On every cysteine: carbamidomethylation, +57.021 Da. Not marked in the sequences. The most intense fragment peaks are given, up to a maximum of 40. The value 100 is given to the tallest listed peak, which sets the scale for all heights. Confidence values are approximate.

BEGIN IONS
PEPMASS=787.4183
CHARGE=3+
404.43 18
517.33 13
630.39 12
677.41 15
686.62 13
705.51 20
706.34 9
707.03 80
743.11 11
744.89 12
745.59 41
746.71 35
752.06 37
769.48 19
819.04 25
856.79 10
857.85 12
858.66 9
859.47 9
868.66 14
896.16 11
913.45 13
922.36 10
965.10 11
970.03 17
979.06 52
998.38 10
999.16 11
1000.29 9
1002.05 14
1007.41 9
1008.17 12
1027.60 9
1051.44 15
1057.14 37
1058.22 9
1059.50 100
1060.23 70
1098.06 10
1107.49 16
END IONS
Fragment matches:
mz,ion
404.43,y4
517.33,y5 +I
630.39,y6 +I
819.04,y14^2+
868.66,y15^2+ +V
1059.50,y19^2+
707.03,y19^3+
686.62,b12^2+
752.06,b13^2+ +M
979.06,b17^2+
1057.14,b19^2+ +GV
677.41,b12-H2O^2+
743.11,b13-H2O^2+
970.03,b17-H2O^2+
745.59,y7 or y13^2+
Best hit: EIPVDAVFQKDEMIDIIGVTK
P(correct): 99%
Other contenders: none found
PTMs: none; Error: -0.6 ppm; Bond coverage: 9 of 20; Residues the ladder does not order: E1-I2, P3-A6, F8-E12, I14-D15, G18-V19, T20-K21

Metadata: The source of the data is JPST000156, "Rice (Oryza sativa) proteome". Taxon: Oryza sativa. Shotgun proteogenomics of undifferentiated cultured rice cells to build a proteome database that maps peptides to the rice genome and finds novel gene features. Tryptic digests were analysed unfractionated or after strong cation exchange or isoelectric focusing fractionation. The sample: material: undifferentiated cultured cells; extract: tryptic digest. Cleaved with trypsin. Tandem mass spectra were obtained on LTQ Orbitrap. Expect fragment mass errors of up to 0.5 m/z.